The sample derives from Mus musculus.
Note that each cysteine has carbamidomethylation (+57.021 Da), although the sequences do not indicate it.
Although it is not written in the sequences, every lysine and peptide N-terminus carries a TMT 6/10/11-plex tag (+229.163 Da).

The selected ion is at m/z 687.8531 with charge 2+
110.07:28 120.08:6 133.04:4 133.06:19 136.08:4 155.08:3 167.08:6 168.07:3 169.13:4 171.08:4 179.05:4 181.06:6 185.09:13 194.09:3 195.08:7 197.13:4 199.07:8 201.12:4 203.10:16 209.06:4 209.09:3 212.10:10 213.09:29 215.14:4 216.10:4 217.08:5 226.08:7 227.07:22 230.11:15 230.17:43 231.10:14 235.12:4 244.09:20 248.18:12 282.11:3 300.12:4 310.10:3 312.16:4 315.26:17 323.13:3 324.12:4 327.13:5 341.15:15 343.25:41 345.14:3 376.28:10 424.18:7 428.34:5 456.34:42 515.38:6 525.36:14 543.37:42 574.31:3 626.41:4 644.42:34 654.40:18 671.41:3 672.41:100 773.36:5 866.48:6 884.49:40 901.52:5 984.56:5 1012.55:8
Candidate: IISECS[+79.9663]K (70%); ILSECS[+79.9663]K (20%); anything else (10%)
Measured neutral mass: 1373.692 Da
What each peak is, taking the likeliest candidate: 133.04: imm(C(cam)) | 230.17: tag ion | 315.26: a1 | 343.25: b1 | 376.28: y1 | 428.34: a2 | 456.34: b2 | 515.38: a3 | 525.36: b3-H2O | 543.37: b3 | 644.42: a4 | 654.40: b4-H2O | 672.41: b4